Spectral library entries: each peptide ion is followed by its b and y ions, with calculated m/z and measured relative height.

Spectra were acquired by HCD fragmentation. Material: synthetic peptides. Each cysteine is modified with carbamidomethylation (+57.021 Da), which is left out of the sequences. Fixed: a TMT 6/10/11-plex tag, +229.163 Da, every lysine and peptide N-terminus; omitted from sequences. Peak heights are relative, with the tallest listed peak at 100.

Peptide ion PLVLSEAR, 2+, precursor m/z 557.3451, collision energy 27
```
175.119,19 "y(1)"
246.156,100 "y(2)"
440.307,6 "b(2)"
462.231,2 "y(4)"
539.375,12 "b(3)"
575.315,5 "y(5)"
652.460,9 "b(4)"
674.383,3 "y(6)"
739.492,5 "b(5)"
868.534,44 "b(6)"
939.571,6 "b(7)"
```

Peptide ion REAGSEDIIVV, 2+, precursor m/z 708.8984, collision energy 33
```
118.086,1 "y(1)"
217.155,13 "y(2)"
430.227,3 "b(6)++"
487.741,99 "b(7)++"
544.283,80 "b(8)++"
600.825,100 "b(9)++"
650.359,40 "b(10)++"
974.474,11 "b(7)"
1087.558,14 "b(8)"
1200.642,11 "b(9)"
```

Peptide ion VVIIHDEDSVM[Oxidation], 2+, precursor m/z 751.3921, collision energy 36
```
166.053,32 "y(1)"
265.122,12 "y(2)"
329.239,18 "b(1)"
352.154,2 "y(3)"
396.271,35 "b(5)++"
428.307,34 "b(2)"
453.784,77 "b(6)++"
518.305,45 "b(7)++"
541.391,80 "b(3)"
575.819,96 "b(8)++"
619.335,50 "b(9)++"
654.475,100 "b(4)"
668.869,4 "b(10)++"
791.534,11 "b(5)"
848.309,1 "y(7)"
906.561,7 "b(6)"
1035.604,1 "b(7)"
1150.631,3 "b(8)"
```

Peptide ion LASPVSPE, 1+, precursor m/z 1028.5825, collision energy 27
```
245.113,8 "y(2)"
332.145,9 "y(3)"
343.254,17 "b(1)"
414.291,27 "b(2)"
501.323,78 "b(3)"
528.266,13 "y(5)"
598.376,2 "b(4)"
615.298,4 "y(6)"
697.445,54 "b(5)"
784.477,100 "b(6)"
```

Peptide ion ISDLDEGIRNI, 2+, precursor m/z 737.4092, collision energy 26
```
246.145,4 "y(2)"
343.254,21 "b(1)"
430.286,3 "b(2)"
545.313,53 "b(3)"
572.352,27 "y(5)"
614.840,31 "b(9)++"
671.862,16 "b(10)++"
701.394,93 "y(6)"
773.424,100 "b(5)"
816.421,4 "y(7)"
902.467,19 "b(6)"
929.505,39 "y(8)"
959.488,6 "b(7)"
1072.572,5 "b(8)"
1131.564,17 "y(10)"
```

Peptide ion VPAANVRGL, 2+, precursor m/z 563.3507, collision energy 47
```
132.102,6 "y(1)"
189.123,5 "y(2)"
329.239,100 "b(1)"
345.224,16 "y(3)"
426.291,4 "b(2)"
444.293,11 "y(4)"
497.328,36 "b(3)"
558.336,5 "y(5)"
568.366,33 "b(4)"
629.373,8 "y(6)"
682.409,30 "b(5)"
700.410,15 "y(7)"
797.463,80 "y(8)"
```

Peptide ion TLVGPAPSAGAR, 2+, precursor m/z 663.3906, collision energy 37
```
175.119,39 "y(1)"
246.156,2 "y(2)"
303.178,5 "y(3)"
331.218,75 "b(1)"
374.215,6 "y(4)"
444.302,89 "b(2)"
461.247,2 "y(5)"
543.370,66 "b(3)"
558.299,19 "y(6)"
600.392,43 "b(4)"
629.337,4 "y(7)"
697.445,4 "b(5)"
726.389,37 "y(8)"
768.482,51 "b(6)"
783.411,100 "y(9)"
882.479,53 "y(10)"
952.567,5 "b(8)"
995.563,41 "y(11)"
1023.604,5 "b(9)"
1080.625,5 "b(10)"
1151.662,12 "b(11)"
```

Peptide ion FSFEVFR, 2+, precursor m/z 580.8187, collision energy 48
```
175.119,100 "y(1)"
322.187,15 "y(2)"
377.239,29 "b(1)"
421.256,23 "y(3)"
464.271,51 "b(2)"
550.298,4 "y(4)"
611.339,33 "b(3)"
697.367,3 "y(5)"
740.382,43 "b(4)"
784.399,6 "y(6)"
839.450,3 "b(5)"
```